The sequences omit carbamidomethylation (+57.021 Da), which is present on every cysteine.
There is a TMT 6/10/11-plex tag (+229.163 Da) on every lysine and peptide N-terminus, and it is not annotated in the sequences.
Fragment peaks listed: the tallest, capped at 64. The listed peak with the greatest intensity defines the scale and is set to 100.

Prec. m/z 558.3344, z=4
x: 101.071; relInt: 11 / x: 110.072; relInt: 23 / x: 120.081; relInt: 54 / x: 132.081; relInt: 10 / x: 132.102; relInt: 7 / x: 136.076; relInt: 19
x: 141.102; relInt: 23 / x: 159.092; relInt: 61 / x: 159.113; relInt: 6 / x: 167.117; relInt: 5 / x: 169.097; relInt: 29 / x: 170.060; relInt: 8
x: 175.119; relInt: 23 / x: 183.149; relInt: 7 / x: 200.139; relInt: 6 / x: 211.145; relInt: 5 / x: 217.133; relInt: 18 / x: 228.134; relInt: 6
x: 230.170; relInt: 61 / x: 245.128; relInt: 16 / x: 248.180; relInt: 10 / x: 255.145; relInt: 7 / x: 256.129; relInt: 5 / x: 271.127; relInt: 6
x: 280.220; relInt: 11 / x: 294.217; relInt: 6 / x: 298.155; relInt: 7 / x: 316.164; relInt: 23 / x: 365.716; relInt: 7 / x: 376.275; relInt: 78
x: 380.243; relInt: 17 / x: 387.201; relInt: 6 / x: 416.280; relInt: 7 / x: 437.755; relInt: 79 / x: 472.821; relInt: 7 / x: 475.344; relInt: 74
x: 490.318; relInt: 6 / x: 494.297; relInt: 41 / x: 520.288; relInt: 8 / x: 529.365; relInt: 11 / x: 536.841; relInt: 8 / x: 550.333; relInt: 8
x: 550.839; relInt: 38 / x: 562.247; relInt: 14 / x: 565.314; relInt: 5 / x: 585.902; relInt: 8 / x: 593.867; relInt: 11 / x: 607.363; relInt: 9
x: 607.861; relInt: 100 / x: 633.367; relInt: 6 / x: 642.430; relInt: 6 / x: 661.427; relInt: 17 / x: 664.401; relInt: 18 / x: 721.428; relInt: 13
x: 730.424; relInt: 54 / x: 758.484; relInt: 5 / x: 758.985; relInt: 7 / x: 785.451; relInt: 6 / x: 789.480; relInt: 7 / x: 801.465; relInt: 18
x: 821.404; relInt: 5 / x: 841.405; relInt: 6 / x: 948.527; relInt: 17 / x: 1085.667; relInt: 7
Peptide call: KGDDLLNINQWVK, high
Chemical formula: C93[13C]12H171N22[15N]3O27
Calculated monoisotopic mass: 2229.3090 Da
Mass error: -0.2 ppm
Neutral mass: 2229.308 Da
Residues whose order the peaks leave open: G2-D3
Ions assigned: 607.861 b7 2+, 437.755 b4 2+, 376.275 y1, 475.344 y2, 159.092 imm W, 230.170 tag ion, 494.297 b5 2+, 550.839 b6 2+, 664.401 b8 2+, 380.243 b3 2+, 661.427 y3, 721.428 b9 2+, 101.071 imm Q, 789.480 y4, 294.217 b1 2+, 228.134 int(LN), 200.139 int(LN-CO), 785.451 b10 2+

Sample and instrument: Sample origin: Canis lupus familiaris. Proteins were cut into peptides with trypsin. Instrument used: Q Exactive Plus.